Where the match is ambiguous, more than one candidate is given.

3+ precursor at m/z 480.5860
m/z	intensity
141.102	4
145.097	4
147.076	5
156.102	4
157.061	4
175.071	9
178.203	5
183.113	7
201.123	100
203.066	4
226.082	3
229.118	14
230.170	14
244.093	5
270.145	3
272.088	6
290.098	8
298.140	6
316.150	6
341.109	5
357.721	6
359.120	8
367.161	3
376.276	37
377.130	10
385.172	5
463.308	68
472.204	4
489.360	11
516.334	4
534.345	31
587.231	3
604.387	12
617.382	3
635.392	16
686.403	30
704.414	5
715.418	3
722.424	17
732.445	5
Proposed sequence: DLSSSDLSTASK[TMT6plex]
How sure: very strong
Modifications: a TMT 6/10/11-plex tag on K12; Formula: C56[13C]4H103N14[15N]O25; Share of listed intensity explained: 76%; Bonds covered: 7 of 11; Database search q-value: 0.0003; Source protein: Pregnancy zone protein (Pzp, Q61838); Residues: 1240-1251; Precursor neutral mass: 1438.736 Da
Peak assignments:
141.102	4	none
145.097	4	none
147.076	5	internal SS-CO
156.102	4	none
157.061	4	internal SS-H2O
175.071	9	internal SS
178.203	5	none
183.113	7	none
201.123	100	a2
203.066	4	internal SD
226.082	3	none
229.118	14	b2
230.170	14	intact tag
244.093	5	none
270.145	3	none
272.088	6	internal SSD-H2O
290.098	8	internal SSD
298.140	6	b3-H2O
316.150	6	b3
341.109	5	none
357.721	6	none
359.120	8	none
367.161	3	none
376.276	37	y1
377.130	10	internal SSSD
385.172	5	b4-H2O
463.308	68	y2
472.204	4	b5-H2O
489.360	11	none
516.334	4	y3-H2O
534.345	31	y3
587.231	3	b6-H2O
604.387	12	none
617.382	3	y4-H2O
635.392	16	y4
686.403	30	none
704.414	5	y5-H2O
715.418	3	none
722.424	17	y5
732.445	5	none

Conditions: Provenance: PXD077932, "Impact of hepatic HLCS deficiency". Taxonomy: Mus musculus. Experimental condition: run type: fraction series; material: liver; genotype: Hlcs floxed; time: 24 h fasted; tmt mix: eGFP-injected control and iCre-injected Hlcs liver knockout; fraction: 8. Enzymatic digestion was performed using trypsin. Spectra were recorded on Orbitrap Fusion Lumos using HCD fragmentation.